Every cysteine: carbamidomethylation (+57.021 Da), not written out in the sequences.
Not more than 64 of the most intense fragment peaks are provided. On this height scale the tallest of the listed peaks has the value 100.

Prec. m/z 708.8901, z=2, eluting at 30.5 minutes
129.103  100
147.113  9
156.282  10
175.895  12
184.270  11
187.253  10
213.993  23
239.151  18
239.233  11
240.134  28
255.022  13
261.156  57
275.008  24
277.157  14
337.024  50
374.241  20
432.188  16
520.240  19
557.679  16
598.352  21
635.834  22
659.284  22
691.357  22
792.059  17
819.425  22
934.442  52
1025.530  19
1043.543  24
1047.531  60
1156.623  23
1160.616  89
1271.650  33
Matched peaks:
147.113  y1
261.156  y2
374.241  y3
691.357  y6
819.425  y7
934.442  y8
1047.531  y9
1160.616  y10
598.352  b5
1043.543  b9
1156.623  b10
635.834  b11²⁺
129.103  y1-H2O
1271.650  y11-NH3
239.151  b2-H2O
240.134  b2-NH3
1025.530  b9-H2O
Candidate: KQILDQTSEINK - very strong, 99%
Formula: C60H105N17O22 | Calculated mass: 1415.7620 Da | Precursor mass error: +2.6 ppm | Intensity explained: 70% | Cleavages seen: 8 of 11 | Protein: Angiopoietin-2 (ANGPT2, O15123) | Precursor neutral mass: 1415.766 Da | Order not fixed by the main ion series: K1-Q2, T7-E9

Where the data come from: Organism(s): Homo sapiens. Fragmented using HCD.